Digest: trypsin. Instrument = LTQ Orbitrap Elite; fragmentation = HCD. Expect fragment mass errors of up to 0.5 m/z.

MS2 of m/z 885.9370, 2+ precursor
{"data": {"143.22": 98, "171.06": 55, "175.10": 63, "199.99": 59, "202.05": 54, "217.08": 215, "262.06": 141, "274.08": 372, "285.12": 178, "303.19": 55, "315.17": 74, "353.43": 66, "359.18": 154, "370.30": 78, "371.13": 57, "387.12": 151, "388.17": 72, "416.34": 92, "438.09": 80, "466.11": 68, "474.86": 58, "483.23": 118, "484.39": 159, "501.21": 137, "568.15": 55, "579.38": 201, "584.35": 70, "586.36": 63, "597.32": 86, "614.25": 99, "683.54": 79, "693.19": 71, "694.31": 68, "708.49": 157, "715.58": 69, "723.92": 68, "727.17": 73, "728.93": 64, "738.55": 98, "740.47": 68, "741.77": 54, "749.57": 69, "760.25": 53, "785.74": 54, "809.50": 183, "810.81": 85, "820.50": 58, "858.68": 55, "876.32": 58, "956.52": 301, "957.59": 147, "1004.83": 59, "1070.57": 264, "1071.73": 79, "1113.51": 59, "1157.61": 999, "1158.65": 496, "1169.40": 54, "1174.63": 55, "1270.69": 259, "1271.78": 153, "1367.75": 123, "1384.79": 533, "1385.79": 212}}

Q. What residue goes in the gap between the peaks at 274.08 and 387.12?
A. Taking the difference yields 113.04, in agreement with leucine or isoleucine (L/I), residue mass 113.08.

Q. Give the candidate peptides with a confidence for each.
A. SEGINISNFTEYIQR
Estimated probability: 99%

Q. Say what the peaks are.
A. y1 at 175.10, b2 at 217.08, b3 at 274.08, y2-H2O at 285.12, y2 at 303.19, a4 at 359.18, b4 at 387.12, y3 at 416.34, b5-H2O at 483.23, b5-NH3 at 484.39, b5 at 501.21, y4 at 579.38, a6 at 586.36, b6-NH3 at 597.32, b6 at 614.25, y5 at 708.49, y12-H2O^2 at 740.47, y12^2 at 749.57, y6 at 809.50, y7 at 956.52, y7 M+1 at 957.59, y8 at 1070.57, y8 M+1 at 1071.73, y9 at 1157.61, y9 M+1 at 1158.65, b11-H2O at 1174.63, y10 at 1270.69, y10 M+1 at 1271.78, y11-NH3 at 1367.75, y11 at 1384.79, y11 M+1 at 1385.79